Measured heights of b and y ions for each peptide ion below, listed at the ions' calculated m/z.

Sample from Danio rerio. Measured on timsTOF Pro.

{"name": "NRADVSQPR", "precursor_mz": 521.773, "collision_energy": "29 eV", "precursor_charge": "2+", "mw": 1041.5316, "data": [[271.151,35,"b2"],[272.172,35,"y2"],[342.188,42,"b3"],[400.230,79,"y3"],[457.215,100,"b4"],[487.262,46,"y4"],[556.284,36,"b5"],[586.331,84,"y5"],[643.316,50,"b6"],[701.358,48,"y6"],[771.374,38,"b7"],[772.395,39,"y7"],[868.427,11,"b8"]]}

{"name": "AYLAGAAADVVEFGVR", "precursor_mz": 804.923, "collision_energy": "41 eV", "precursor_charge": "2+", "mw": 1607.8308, "data": [[235.108,46,"b2"],[274.187,4,"y2"],[331.209,33,"y3"],[348.192,100,"b3"],[419.229,7,"b4"],[476.250,18,"b5"],[478.277,43,"y4"],[547.287,35,"b6"],[607.320,23,"y5"],[618.325,23,"b7"],[689.362,4,"b8"],[706.388,50,"y6"],[804.389,11,"b9"],[805.457,20,"y7"],[903.457,13,"b10"],[920.484,15,"y8"],[991.521,43,"y9"],[1062.558,15,"y10"],[1133.595,4,"y11"],[1190.616,30,"y12"],[1261.654,5,"y13"],[1374.738,11,"y14"]]}

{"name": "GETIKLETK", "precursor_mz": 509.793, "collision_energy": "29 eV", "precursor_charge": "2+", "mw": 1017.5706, "data": [[248.160,21,"y2"],[288.119,14,"b3"],[377.203,23,"y3"],[401.203,24,"b4"],[490.287,81,"y4"],[529.298,14,"b5"],[618.382,100,"y5"],[642.382,34,"b6"],[731.466,51,"y6"],[771.425,39,"b7"],[832.514,33,"y7"],[872.472,12,"b8"],[961.556,10,"y8"]]}

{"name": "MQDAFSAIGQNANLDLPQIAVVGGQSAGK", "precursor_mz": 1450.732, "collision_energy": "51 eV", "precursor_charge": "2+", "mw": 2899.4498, "data": [[275.171,57,"y3"],[362.203,43,"y4"],[446.170,25,"b4"],[490.262,29,"y5"],[547.283,8,"y6"],[593.239,45,"b5"],[604.305,100,"y7"],[680.271,24,"b6"],[703.373,46,"y8"],[751.308,18,"b7"],[802.442,58,"y9"],[864.392,42,"b8"],[873.479,57,"y10"],[921.413,22,"b9"],[986.563,24,"y11"],[1049.472,27,"b10"],[1114.621,23,"y12"],[1163.515,19,"b11"],[1211.674,33,"y13"],[1234.552,18,"b12"],[1348.595,8,"b13"]]}

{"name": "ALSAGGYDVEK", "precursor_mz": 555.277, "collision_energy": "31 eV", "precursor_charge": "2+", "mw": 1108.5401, "data": [[272.160,4,"b3"],[276.155,8,"y2"],[343.198,1,"b4"],[375.224,21,"y3"],[400.219,3,"b5"],[457.241,4,"b6"],[490.251,22,"y4"],[620.304,1,"b7"],[653.314,15,"y5"],[710.336,20,"y6"],[735.331,2,"b8"],[767.357,79,"y7"],[834.399,5,"b9"],[838.394,34,"y8"],[925.426,100,"y9"],[1038.510,2,"y10"]]}

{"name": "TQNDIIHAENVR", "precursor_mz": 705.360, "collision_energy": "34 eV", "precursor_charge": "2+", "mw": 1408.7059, "data": [[230.114,54,"b2"],[274.187,63,"y2"],[344.156,61,"b3"],[388.230,41,"y3"],[459.183,94,"b4"],[517.273,18,"y4"],[572.267,49,"b5"],[588.310,69,"y5"],[685.352,30,"b6"],[725.369,100,"y6"],[822.410,9,"b7"],[838.453,53,"y7"],[893.448,38,"b8"],[951.537,33,"y8"],[1022.490,31,"b9"],[1066.564,25,"y9"],[1136.533,51,"b10"],[1180.607,21,"y10"]]}

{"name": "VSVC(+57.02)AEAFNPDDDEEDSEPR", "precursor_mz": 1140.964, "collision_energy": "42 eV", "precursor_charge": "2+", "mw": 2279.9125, "data": [[272.172,100,"y2"],[286.176,52,"b3"],[401.214,16,"y3"],[446.207,22,"b4"],[488.246,36,"y4"],[517.244,47,"b5"],[603.273,16,"y5"],[646.286,60,"b6"],[717.324,69,"b7"],[732.316,19,"y6"],[864.392,52,"b8"],[976.385,17,"y8"],[978.435,16,"b9"],[1091.412,16,"y9"],[1303.492,41,"y11"],[1305.542,17,"b12"],[1417.535,34,"y12"]]}

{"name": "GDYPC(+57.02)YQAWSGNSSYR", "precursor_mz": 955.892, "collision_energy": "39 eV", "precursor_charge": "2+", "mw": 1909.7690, "data": [[336.119,42,"b3"],[338.182,29,"y2"],[425.214,11,"y3"],[433.172,9,"b4"],[512.246,14,"y4"],[593.202,11,"b5"],[626.289,33,"y5"],[683.311,19,"y6"],[756.266,17,"b6"],[770.343,54,"y7"],[884.324,17,"b7"],[955.361,8,"b8"],[956.422,100,"y8"],[1027.459,21,"y9"],[1141.441,26,"b9"],[1155.518,17,"y10"],[1285.494,5,"b11"]]}

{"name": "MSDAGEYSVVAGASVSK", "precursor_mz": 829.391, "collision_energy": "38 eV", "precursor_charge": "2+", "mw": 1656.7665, "data": [[234.145,34,"y2"],[333.213,28,"y3"],[334.107,27,"b3"],[405.144,19,"b4"],[420.245,58,"y4"],[462.165,50,"b5"],[491.282,61,"y5"],[548.304,99,"y6"],[591.208,49,"b6"],[619.341,56,"y7"],[718.409,100,"y8"],[754.271,50,"b7"],[817.478,24,"y9"],[841.303,24,"b8"],[904.510,98,"y10"],[940.372,18,"b9"],[1039.440,5,"b10"],[1067.573,16,"y11"],[1110.477,12,"b11"],[1196.616,6,"y12"],[1238.536,6,"b13"],[1253.637,16,"y13"],[1324.674,5,"y14"],[1439.701,11,"y15"]]}

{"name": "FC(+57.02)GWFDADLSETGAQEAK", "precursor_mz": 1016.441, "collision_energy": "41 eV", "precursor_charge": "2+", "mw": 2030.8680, "data": [[308.106,46,"b2"],[347.193,57,"y3"],[365.128,100,"b3"],[475.251,60,"y4"],[551.207,33,"b4"],[603.310,17,"y6"],[698.276,89,"b5"],[704.357,59,"y7"],[813.302,19,"b6"],[833.400,36,"y8"],[884.340,14,"b7"],[920.432,73,"y9"],[999.367,59,"b8"],[1112.451,75,"b9"],[1148.543,62,"y11"],[1219.580,46,"y12"]]}